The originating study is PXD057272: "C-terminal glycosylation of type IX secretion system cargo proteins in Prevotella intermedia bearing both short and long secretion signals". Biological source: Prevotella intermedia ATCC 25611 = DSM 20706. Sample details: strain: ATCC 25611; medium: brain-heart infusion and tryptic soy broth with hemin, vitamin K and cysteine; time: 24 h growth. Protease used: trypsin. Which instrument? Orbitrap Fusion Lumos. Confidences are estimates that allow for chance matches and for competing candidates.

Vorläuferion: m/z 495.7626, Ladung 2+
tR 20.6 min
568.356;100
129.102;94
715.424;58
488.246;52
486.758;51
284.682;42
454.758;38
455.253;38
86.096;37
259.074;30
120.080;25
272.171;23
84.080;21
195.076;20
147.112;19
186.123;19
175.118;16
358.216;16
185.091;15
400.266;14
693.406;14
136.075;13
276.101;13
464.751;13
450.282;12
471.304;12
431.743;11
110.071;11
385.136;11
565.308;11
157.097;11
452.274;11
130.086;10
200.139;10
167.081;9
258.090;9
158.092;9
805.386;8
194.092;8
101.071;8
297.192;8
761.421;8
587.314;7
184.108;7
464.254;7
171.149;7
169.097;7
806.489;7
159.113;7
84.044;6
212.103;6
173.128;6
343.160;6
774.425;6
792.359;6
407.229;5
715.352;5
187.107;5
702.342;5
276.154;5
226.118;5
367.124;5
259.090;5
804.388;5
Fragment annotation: y1 +R 175.12, y2 +P 272.17, y3 +K 400.27, y4 +A 471.30, y5 +P 568.36, y5^2 284.68, y6 +F 715.42, y6^2 358.22, b2 +QM[Oxidation] 276.10, y1-NH3 158.09, b2-CH4SO 212.10, b2-H2O 258.09, b2-NH3 259.07, a1 101.07, precursor-H2O^2 486.76, int(PAK) 297.19, immonium Q-NH3 84.04, immonium K-NH3 84.08, immonium F 120.08
Peptide: QM[Oxidation]FPAKPR (99%)
Mods: oxidation on M2; Calculated monoisotopic mass: 989.5117 Da; Precursor error: -1.0 ppm; Cleavages seen: 6 of 7; Organism: Prevotella intermedia; Neutral mass: 989.511 Da